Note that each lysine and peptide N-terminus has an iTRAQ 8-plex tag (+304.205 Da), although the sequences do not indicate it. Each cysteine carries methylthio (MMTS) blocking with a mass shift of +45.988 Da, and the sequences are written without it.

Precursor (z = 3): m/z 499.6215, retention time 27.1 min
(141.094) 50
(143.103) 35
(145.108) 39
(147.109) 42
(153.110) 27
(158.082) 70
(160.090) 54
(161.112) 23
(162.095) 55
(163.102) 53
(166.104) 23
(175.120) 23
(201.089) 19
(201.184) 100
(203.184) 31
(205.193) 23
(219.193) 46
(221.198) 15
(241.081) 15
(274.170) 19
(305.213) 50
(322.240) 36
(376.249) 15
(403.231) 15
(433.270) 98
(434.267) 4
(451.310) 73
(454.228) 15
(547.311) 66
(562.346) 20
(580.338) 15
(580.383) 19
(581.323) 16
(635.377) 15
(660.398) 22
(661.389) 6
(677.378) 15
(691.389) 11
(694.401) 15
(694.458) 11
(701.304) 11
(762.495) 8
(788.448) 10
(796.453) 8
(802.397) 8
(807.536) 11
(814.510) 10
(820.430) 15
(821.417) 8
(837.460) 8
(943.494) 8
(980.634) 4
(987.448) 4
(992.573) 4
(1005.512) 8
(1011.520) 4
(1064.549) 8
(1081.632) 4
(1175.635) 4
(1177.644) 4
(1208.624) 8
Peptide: QNLQEEK, strong, 95%
Mods: only the fixed ones
Precursor error: -1.9 ppm
Backbone bonds with an ion: 5 of 6
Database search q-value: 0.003
Source protein: FAS-associated factor 2 (FAF2, Q96CS3)
Residues: 337-343
Protein's organism: Homo sapiens
Observed mass: 1495.843 Da
Ions assigned: cleaved tag = 305.213 | b1 = 433.270 | y1 = 451.310 | b2 = 547.311 | y2-H2O = 562.346 | b3 = 660.398 | y3-H2O = 691.389 | b4 = 788.448 | y4-NH3 = 820.430 | y4 = 837.460

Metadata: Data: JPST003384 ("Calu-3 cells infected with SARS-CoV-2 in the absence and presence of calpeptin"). The sample is from Homo sapiens. Conditions of this sample: strain: Calu-3; material: cells. Digestion of the proteins employed trypsin. What were the spectra measured on? TripleTOF 5600.